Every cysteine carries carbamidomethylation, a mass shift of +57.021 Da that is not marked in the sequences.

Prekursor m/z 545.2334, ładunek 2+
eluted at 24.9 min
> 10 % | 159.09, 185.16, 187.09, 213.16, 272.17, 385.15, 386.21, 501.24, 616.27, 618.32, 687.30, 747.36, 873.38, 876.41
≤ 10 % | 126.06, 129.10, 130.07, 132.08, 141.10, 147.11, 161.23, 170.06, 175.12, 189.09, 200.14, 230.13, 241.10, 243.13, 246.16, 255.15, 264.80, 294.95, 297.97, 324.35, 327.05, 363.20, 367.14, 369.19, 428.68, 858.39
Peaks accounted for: 159.09 is W immonium | 175.12 is y(1) | 189.09 is a(2) | 255.15 is y(2)-17 | 272.17 is y(2) | 369.19 is y(3)-17 | 385.15 is b(3)-18 | 386.21 is y(3) | 428.68 is y(7)-17^2 | 501.24 is y(4) | 616.27 is y(5) | 687.30 is y(6) | 873.38 is y(7)
Ranking:
1. ESWADDNPR [99%]
Chemical formula: C45H64N14O18 | Calculated mass: 1088.4523 Da | Share of listed intensity explained: 60% | Bonds covered: 7 of 8 | Protein: Sialic acid-binding Ig-like lectin 7 (SIGLEC7, Q9Y286) | Position in protein: 412-420 | Taxon: Homo sapiens | Order not fixed by the main ion series: E1-S2

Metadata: The biological source of the sample is Homo sapiens. Precursor fragmentation: HCD.